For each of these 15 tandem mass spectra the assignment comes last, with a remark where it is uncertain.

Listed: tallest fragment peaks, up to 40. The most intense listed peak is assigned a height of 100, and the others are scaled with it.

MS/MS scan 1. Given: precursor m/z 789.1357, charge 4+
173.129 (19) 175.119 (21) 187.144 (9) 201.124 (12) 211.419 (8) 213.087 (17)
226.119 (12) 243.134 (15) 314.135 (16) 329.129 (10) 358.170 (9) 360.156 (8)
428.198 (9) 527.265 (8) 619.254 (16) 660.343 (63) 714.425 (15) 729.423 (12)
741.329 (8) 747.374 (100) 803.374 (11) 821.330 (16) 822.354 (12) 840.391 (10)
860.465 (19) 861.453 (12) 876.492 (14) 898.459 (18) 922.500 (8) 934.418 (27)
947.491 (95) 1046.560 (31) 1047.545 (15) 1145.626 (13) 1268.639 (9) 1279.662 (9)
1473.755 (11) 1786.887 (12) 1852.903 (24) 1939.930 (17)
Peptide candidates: {"MGMEAVM[Oxidation]ALLEATPDTPAC[Carbamidomethyl]VVSLSGNQSVR as its M+3 isotope": 0.60, "MGMEAVMALLEATP[Oxidation]DTPAC[Carbamidomethyl]VVSLSGNQSVR as its M+3 isotope": 0.15, "MGM[Oxidation]EAVMALLEATPDTPAC[Carbamidomethyl]VVSLSGNQSVR as its M+3 isotope": 0.05}
The fragments leave the site open.
Labelled peaks (top candidate): 747.374 -> y7 | 947.491 -> y9 | 660.343 -> y6 | 1046.560 -> y10 | 175.119 -> y1 | 860.465 -> y8 | 173.129 -> int SL-CO | 213.087 -> int PD | 314.135 -> int TPD | 619.254 -> b6 | 243.134 -> int LE | 1145.626 -> y11 | 1786.887 -> y17 | 201.124 -> int SL | 1473.755 -> y14 | 329.129 -> int PAC[Carbamidomethyl] | 428.198 -> int PAC[Carbamidomethyl]V | 527.265 -> int PAC[Carbamidomethyl]VV

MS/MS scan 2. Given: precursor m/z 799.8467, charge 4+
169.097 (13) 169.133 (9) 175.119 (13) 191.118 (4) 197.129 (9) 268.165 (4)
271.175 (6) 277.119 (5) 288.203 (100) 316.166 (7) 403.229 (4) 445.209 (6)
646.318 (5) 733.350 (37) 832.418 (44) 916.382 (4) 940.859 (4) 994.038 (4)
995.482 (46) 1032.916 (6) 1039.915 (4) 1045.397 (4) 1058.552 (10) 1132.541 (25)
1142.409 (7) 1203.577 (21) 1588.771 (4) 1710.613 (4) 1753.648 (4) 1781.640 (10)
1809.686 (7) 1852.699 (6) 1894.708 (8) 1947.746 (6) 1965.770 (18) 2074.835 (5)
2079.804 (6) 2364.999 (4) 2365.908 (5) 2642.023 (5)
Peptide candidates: {"VPAFEGDDGFC[Carbamidomethyl]VFESNAIAHYVSNEDLR with a calcium ion in place of two protons (+37.947 Da) (unlocalised)": 0.40}
Labelled peaks: 288.203 -> y2 | 995.482 -> y8 | 832.418 -> y7 | 733.350 -> y6 | 1132.541 -> y9 | 1203.577 -> y10 | 169.097 -> int PA | 175.119 -> y1 | 169.133 -> a2 | 197.129 -> b2 | 316.166 -> int PAF | 1809.686 -> b16 | 271.175 -> y2-NH3 | 646.318 -> y5 | 277.119 -> int FE | 268.165 -> b3 | 403.229 -> y3 | 1588.771 -> y14

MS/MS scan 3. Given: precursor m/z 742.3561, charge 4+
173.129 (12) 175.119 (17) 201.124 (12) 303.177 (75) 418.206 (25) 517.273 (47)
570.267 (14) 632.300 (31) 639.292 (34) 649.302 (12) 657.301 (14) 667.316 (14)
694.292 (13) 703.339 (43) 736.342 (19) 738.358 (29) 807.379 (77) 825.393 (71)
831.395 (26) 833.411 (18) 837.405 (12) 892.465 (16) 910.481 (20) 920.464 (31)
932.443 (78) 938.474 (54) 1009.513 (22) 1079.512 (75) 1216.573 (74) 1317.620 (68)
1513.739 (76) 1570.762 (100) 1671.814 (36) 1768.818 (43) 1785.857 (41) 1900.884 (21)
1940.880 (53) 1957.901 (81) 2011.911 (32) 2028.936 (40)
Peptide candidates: {"APHN[Deamidated]GFLSLAGDNTGPVTHFTQADVDAGR": 0.90}
Calculated mass: 2965.3955 Da
Cleavages seen: 20 of 28
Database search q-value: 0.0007
Labelled peaks: 1570.762 -> y15 | 1957.901 -> y19 | 932.443 -> y9 | 807.379 -> b8-H2O | 1513.739 -> y14 | 303.177 -> y3 | 1079.512 -> y10 | 1216.573 -> y11 | 825.393 -> b8 | 1317.620 -> y12 | 938.474 -> b9 | 1940.880 -> y19-NH3 | 517.273 -> y5 | 703.339 -> y7 | 1768.818 -> y17-NH3 | 1785.857 -> y17 | 2028.936 -> y20 | 1671.814 -> y16 | 2011.911 -> y20-NH3 | 920.464 -> b9-H2O | 632.300 -> y6 | 738.358 -> b7 | 831.395 -> y8 | 418.206 -> y4 | 1009.513 -> b10 | 1900.884 -> y18 | 910.481 -> a9 | 175.119 -> y1 | 667.316 -> int PHN[Deamidated]GFL | 201.124 -> int LS | 173.129 -> int LS-CO

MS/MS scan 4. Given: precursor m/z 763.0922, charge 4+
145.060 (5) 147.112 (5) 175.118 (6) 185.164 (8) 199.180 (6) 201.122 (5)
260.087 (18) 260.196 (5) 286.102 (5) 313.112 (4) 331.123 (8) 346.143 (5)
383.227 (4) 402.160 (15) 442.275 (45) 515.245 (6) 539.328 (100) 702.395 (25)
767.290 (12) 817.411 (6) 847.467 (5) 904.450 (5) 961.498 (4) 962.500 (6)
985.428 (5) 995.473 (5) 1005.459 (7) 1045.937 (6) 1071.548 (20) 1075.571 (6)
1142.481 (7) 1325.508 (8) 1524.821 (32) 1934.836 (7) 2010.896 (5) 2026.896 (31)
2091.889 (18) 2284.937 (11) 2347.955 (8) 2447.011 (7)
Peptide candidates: {"SGDAAIVDMVPGKPM[Oxidation]C[Carbamidomethyl]VESFSDYPPLGR + a potassium ion in place of a proton (+37.956 Da) (site open)": 0.25, "SGDAAIVDM[Oxidation]VPGKPMC[Carbamidomethyl]VESFSDYPPLGR with a potassium ion in place of a proton (+37.956 Da) (unlocalised)": 0.15}
The fragments leave the site open.
Labelled peaks (top candidate): 539.328 -> y5 | 442.275 -> y4 | 702.395 -> y6 | 260.087 -> b3 | 402.160 -> b5 | 767.290 -> b8 | 2347.955 -> b22 | 331.123 -> b4 | 2447.011 -> b23-CH4SO | 1934.836 -> b19-CH4SO | 817.411 -> y7 | 515.245 -> b6 | 175.118 -> y1 | 904.450 -> y8 | 145.060 -> b2 | 313.112 -> b4-H2O

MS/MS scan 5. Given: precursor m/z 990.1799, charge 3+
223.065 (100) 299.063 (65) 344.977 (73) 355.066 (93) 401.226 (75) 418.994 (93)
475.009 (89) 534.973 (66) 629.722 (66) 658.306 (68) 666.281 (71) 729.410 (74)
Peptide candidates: no confident match

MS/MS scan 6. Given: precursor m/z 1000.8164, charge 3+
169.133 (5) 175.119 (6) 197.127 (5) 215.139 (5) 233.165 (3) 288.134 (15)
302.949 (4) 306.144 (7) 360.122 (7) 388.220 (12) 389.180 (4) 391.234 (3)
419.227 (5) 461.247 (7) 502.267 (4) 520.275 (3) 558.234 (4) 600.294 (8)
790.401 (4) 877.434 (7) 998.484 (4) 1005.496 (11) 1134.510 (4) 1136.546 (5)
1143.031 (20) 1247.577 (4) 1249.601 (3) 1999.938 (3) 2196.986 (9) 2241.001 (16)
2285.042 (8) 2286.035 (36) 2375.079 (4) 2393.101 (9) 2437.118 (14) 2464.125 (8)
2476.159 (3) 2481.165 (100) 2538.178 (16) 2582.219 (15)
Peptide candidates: unassigned

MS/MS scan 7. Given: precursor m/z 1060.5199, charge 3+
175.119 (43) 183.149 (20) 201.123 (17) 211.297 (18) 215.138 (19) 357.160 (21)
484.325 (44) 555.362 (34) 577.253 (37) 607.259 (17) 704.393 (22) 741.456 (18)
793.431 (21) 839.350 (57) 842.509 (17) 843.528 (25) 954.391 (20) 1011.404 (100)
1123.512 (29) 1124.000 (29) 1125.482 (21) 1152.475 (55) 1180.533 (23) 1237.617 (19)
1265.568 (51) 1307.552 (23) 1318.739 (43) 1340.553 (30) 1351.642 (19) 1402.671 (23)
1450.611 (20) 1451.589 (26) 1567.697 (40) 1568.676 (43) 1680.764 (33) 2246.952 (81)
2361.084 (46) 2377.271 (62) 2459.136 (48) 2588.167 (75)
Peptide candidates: {"LTC[Carbamidomethyl]NDTSAALLISHIVQSEIGDFDEASDR as its M+2 isotope": 0.70, "LTC[Carbamidomethyl]N[Deamidated]DTSAALLISHIVQSEIGDFDEASDR as its M+1 isotope": 0.15}
A deamidated peptide is hard to tell from a heavier isotope of the unmodified one.
Organism: Cricetulus griseus
Labelled peaks (top candidate): 1011.404 -> y9 | 839.350 -> y7 | 175.119 -> y1 | 1567.697 -> y14 | 577.253 -> y5 | 1680.764 -> y15 | 1340.553 -> y12 | 1451.589 -> y13-NH3 | 357.160 -> b3-H2O | 1450.611 -> y13-H2O | 954.391 -> y8 | 215.138 -> b2

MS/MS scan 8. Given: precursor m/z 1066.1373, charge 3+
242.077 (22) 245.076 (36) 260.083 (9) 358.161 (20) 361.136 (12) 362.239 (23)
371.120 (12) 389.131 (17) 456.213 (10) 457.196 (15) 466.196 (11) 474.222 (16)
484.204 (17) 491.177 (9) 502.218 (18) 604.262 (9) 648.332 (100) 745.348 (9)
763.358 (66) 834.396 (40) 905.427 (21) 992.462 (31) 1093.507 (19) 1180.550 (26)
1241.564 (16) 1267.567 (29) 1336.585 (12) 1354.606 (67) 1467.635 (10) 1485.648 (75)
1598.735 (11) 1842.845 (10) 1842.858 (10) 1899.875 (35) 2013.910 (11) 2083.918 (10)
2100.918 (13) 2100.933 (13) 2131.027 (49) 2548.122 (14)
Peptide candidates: {"GSDELFSTC[Carbamidomethyl]VSNGPFIMSSSTSAAN[Deamidated]GNDSKK": 0.99}
Calculated mass: 3195.3972 Da
Cleavages seen: 20 of 30
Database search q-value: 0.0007
Labelled peaks: 648.332 -> y6 | 1485.648 -> y15 | 1354.606 -> y14 | 763.358 -> y7 | 834.396 -> y8 | 245.076 -> int DE | 1899.875 -> y19 | 992.462 -> y10 | 1267.567 -> y13 | 1180.550 -> y12 | 362.239 -> y3 | 242.077 -> b3-H2O | 905.427 -> y9 | 358.161 -> int DEL | 1093.507 -> y11 | 502.218 -> b5 | 389.131 -> b4 | 484.204 -> b5-H2O | 474.222 -> a5 | 2548.122 -> y25 | 2100.933 -> y21 | 1336.585 -> y14-H2O | 361.136 -> a4 | 371.120 -> b4-H2O | 2013.910 -> y20 | 1598.735 -> y16 | 1842.858 -> y18 | 1467.635 -> y15-H2O | 2083.918 -> y21-NH3 | 745.348 -> y7-H2O | 260.083 -> b3

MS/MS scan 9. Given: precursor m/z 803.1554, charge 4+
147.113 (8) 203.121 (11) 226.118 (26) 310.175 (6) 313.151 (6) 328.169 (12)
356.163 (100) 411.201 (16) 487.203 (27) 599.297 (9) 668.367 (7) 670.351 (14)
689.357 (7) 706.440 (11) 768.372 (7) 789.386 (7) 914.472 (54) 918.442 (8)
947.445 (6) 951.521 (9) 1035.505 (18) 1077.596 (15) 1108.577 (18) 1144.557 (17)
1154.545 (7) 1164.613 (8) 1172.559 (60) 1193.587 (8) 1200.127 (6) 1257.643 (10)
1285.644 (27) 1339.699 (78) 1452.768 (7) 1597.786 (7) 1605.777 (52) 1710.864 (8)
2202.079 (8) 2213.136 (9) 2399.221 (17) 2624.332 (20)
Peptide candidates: {"C[Pyro-carbamidomethyl]IVMVPQWGTHQTVHLPSQLPQHEYLK": 0.40}
Labelled peaks: 356.163 -> b3 | 1339.699 -> y11 | 914.472 -> y7 | 487.203 -> b4 | 226.118 -> int PQ | 2624.332 -> y22 | 2399.221 -> y20 | 670.351 -> y11++ | 328.169 -> a3 | 2213.136 -> y19 | 147.113 -> y1 | 689.357 -> y5 | 1452.768 -> y12 | 313.151 -> int PSQ | 1200.127 -> y20++

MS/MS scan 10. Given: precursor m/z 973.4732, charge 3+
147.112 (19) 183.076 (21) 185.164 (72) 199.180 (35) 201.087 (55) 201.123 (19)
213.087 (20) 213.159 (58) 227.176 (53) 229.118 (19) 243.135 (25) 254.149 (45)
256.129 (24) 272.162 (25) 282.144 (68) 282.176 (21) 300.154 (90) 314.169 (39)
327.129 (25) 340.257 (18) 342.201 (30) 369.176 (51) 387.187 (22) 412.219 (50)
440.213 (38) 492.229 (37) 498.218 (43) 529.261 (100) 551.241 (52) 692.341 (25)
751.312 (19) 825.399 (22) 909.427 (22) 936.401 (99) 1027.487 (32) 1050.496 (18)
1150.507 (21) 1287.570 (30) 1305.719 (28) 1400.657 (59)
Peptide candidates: {"LVEALEENELTSLAEDLLGQAEPDGGLA with a sodium ion in place of a proton (+21.982 Da); the site is not settled": 0.40}
Labelled peaks: 529.261 -> y6 | 936.401 -> y10 | 300.154 -> int VEA | 185.164 -> a2 | 282.144 -> int VEA-H2O | 213.159 -> b2 | 254.149 -> int SLA-H2O | 314.169 -> int EAL | 440.213 -> int PDGGL | 1027.487 -> b9 | 342.201 -> b3 | 327.129 -> int PDGG | 272.162 -> int SLA | 751.312 -> y8

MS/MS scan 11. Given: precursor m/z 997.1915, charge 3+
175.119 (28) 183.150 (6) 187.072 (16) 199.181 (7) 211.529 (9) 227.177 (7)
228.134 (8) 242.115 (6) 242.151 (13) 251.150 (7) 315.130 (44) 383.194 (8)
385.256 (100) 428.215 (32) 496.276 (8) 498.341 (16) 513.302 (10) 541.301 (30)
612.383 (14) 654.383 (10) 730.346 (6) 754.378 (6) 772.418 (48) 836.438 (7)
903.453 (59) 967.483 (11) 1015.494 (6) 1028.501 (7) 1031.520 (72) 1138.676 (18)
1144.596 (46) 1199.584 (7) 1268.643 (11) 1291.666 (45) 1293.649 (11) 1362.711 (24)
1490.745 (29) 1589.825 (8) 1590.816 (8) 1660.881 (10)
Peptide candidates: {"GEQILLSDNAASLAVQAFLQM[Oxidation]C[Carbamidomethyl]NLPIR as its M+1 isotope": 0.80}
Labelled peaks: 385.256 -> y3 | 772.418 -> y6 | 315.130 -> b3 | 428.215 -> b4 | 541.301 -> b5 | 175.119 -> y1 | 498.341 -> y4 | 187.072 -> b2 | 612.383 -> y5 | 242.151 -> int QI | 654.383 -> b6 | 513.302 -> a5 | 228.134 -> int VQ | 227.177 -> int IL | 199.181 -> int IL-CO | 1199.584 -> b12

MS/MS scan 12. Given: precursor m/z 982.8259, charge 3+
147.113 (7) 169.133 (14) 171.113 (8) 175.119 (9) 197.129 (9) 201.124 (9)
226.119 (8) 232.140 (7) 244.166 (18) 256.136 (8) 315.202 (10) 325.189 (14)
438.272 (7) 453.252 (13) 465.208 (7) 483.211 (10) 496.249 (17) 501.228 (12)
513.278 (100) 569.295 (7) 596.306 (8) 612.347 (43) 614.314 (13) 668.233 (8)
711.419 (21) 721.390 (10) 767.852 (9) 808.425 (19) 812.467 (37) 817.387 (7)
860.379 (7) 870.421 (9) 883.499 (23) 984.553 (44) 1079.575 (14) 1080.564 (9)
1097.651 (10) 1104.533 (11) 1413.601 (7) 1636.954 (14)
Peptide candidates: {"PSVVNVDPLGALIHSDSESDKEEKPQR": 0.40, "GGALREERPGAAGGGASAPGSPEETARGAGPR": 0.15}
Another sequence also explains some of the peaks.
Labelled peaks (top candidate): 808.425 -> b8 | 175.119 -> y1 | 767.852 -> y13++

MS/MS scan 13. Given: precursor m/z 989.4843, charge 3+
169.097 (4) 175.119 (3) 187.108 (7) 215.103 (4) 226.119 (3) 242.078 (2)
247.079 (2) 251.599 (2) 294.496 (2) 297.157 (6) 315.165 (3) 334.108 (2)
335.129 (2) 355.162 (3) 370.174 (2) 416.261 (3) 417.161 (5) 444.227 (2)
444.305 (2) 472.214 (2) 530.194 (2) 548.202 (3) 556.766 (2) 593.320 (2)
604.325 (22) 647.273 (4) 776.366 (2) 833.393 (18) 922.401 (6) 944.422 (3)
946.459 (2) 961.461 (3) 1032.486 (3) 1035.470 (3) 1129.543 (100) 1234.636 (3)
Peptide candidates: {"DVSDM[Oxidation]VQFINSILDGSVPAQGGDGMLQR as its M+1 isotope": 0.60, "DVSDMVQFINSILDGSVP[Oxidation]AQGGDGMLQR as its M+1 isotope": 0.20}
The fragments leave the site open.
Labelled peaks (top candidate): 1129.543 -> y11 | 604.325 -> y5 | 833.393 -> y8 | 187.108 -> a2 | 297.157 -> int PAQ | 417.161 -> b4 | 169.097 -> int PA | 215.103 -> b2 | 961.461 -> y9 | 1032.486 -> y10 | 175.119 -> y1 | 315.165 -> int INS | 416.261 -> y3 | 944.422 -> y9-NH3 | 556.766 -> y11-NH3++ | 776.366 -> y7

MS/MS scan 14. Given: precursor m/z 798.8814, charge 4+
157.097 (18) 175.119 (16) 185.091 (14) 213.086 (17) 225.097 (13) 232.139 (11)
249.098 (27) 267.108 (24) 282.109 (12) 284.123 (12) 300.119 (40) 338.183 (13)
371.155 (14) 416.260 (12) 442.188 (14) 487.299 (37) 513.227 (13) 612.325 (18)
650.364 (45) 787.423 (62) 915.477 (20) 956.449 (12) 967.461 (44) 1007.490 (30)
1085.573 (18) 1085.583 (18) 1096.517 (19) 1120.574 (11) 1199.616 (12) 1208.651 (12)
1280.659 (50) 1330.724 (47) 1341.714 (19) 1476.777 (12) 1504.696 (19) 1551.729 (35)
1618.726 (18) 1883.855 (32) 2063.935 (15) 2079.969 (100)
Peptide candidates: {"SPDAAAYVSHLPVHQDGSC[Carbamidomethyl]NGLQHYAALGR as its M+1 isotope": 0.95}
Calculated mass: 3190.5003 Da
Cleavages seen: 17 of 29
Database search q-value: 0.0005
Labelled peaks: 2079.969 -> y19 | 787.423 -> y7 | 650.364 -> y6 | 300.119 -> b3 | 487.299 -> y5 | 1883.855 -> y17 | 915.477 -> y8 | 1618.726 -> y15 | 1085.583 -> y10 | 157.097 -> a2 | 213.086 -> int PD | 175.119 -> y1 | 371.155 -> b4 | 185.091 -> b2 | 442.188 -> b5 | 225.097 -> int SH | 513.227 -> b6 | 338.183 -> int SHL | 284.123 -> int PDA | 416.260 -> y4 | 282.109 -> b3-H2O | 1199.616 -> y11 | 232.139 -> y2

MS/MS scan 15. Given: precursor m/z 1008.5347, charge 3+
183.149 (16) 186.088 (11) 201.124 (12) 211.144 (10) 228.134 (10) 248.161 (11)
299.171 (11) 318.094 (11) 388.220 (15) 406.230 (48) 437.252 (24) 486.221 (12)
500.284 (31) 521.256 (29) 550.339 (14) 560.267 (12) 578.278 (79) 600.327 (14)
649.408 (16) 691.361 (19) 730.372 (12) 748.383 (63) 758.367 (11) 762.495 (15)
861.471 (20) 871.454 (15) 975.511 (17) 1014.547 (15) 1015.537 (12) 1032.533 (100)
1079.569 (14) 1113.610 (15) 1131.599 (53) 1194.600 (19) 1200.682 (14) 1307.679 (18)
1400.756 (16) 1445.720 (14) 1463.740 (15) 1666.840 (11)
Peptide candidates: {"LPPNKLVSDDLDSSLANLVGNLGIGN[Deamidated]GTTK": 0.98}
Calculated mass: 3022.5823 Da
Cleavages seen: 15 of 29
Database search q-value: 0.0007
Labelled peaks: 1032.533 -> y11 | 578.278 -> y6 | 748.383 -> y8 | 1131.599 -> y12 | 406.230 -> y4 | 521.256 -> y5 | 437.252 -> int PPNK | 861.471 -> y9 | 691.361 -> y7 | 1307.679 -> b12 | 975.511 -> y10 | 183.149 -> a2 | 1463.740 -> b14-H2O | 388.220 -> y4-H2O | 762.495 -> b7 | 550.339 -> b5 | 1079.569 -> b10 | 560.267 -> y6-H2O | 730.372 -> y8-H2O | 201.124 -> int SL | 299.171 -> int LAN | 318.094 -> int SDD | 248.161 -> y2 | 186.088 -> int AN | 228.134 -> int NL | 211.144 -> b2

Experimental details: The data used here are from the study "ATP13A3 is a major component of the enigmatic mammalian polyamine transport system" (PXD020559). The sample analysed here came from Cricetulus griseus. The peptides result from digestion with trypsin. Acquisition instrument: Q Exactive HF. These are deconvoluted peaks, so an ion of higher charge, the precursor included, can appear at its 1+ m/z.